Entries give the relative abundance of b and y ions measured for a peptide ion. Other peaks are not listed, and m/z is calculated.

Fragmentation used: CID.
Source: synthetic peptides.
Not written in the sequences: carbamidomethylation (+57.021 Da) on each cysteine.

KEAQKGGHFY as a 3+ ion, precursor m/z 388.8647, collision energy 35
(165.095,18%) b3++; (182.081,45%) y1; (229.124,2%) b4++;
(258.145,3%) b2; (262.119,1%) y4++; (290.629,21%) y5++;
(293.171,5%) b5++; (321.682,1%) b6++; (329.150,100%) y2;
(329.182,100%) b3; (350.193,1%) b7++; (354.677,72%) y6++;
(418.706,95%) y7++; (418.722,95%) b8++; (454.225,41%) y8++;
(457.241,6%) b4; (466.208,5%) y3; (492.257,62%) b9++;
(518.746,43%) y9++; (523.230,5%) y4; (580.251,37%) y5;
(585.336,7%) b5; (699.378,1%) b7; (708.346,10%) y6;
(836.405,1%) y7; (836.437,1%) b8; (907.442,1%) y8

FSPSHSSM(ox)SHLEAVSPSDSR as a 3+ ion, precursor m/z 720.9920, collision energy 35
(235.108,2%) b2; (262.151,15%) y2; (281.135,1%) y5++;
(322.145,2%) b6++; (332.160,6%) b3; (374.185,2%) y7++;
(377.178,1%) y3; (419.193,2%) b4; (439.179,1%) b8++;
(464.210,1%) y4; (474.225,3%) y9++; (530.767,2%) y10++;
(551.225,7%) b10++; (556.251,5%) b5; (561.263,14%) y5;
(599.297,8%) y11++; (607.767,19%) b11++; (643.283,100%) b6;
(648.295,29%) y6; (672.288,20%) b12++; (707.806,9%) b13++;
(716.330,1%) y13++; (730.315,1%) b7; (747.363,12%) y7;
(757.341,17%) b14++; (759.846,3%) y14++; (800.857,8%) b15++;
(803.362,14%) y15++; (818.400,13%) y8; (849.383,2%) b16++;
(871.892,10%) y16++; (877.351,3%) b8; (892.899,4%) b17++;
(915.408,7%) y17++; (947.443,16%) y9; (950.413,28%) b18++;
(963.934,18%) y18++; (964.383,18%) b9; (993.929,3%) b19++;
(1007.450,3%) y19++; (1060.527,6%) y10; (1101.442,2%) b10;
(1197.586,1%) y11; (1214.526,1%) b11; (1343.568,1%) b12;
(1414.606,1%) b13; (1431.653,1%) y13; (1513.674,1%) b14;
(1518.685,1%) y14; (1605.717,1%) y15

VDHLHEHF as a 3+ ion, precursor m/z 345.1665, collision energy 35
(166.086,12%) y1; (215.103,8%) b2; (233.126,1%) b4++;
(285.127,4%) y4++; (301.656,5%) b5++; (303.145,2%) y2;
(352.162,2%) b3; (366.177,2%) b6++; (410.198,51%) y6++;
(432.188,4%) y3; (434.707,34%) b7++; (465.246,1%) b4;
(467.712,100%) y7++; (569.247,3%) y4; (602.305,1%) b5;
(682.331,2%) y5; (731.347,1%) b6

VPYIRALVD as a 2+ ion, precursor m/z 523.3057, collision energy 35
(197.128,3%) b2; (233.113,7%) y2; (287.171,1%) y5++;
(315.192,1%) b5++; (343.713,1%) y6++; (346.197,1%) y3;
(350.711,1%) b6++; (360.192,2%) b3; (407.253,28%) b7++;
(417.234,1%) y4; (425.245,5%) y7++; (456.787,27%) b8++;
(473.771,100%) y8++; (573.336,6%) y5; (629.377,2%) b5;
(686.420,8%) y6; (700.414,1%) b6; (813.498,19%) b7;
(849.483,20%) y7; (912.567,3%) b8; (946.536,6%) y8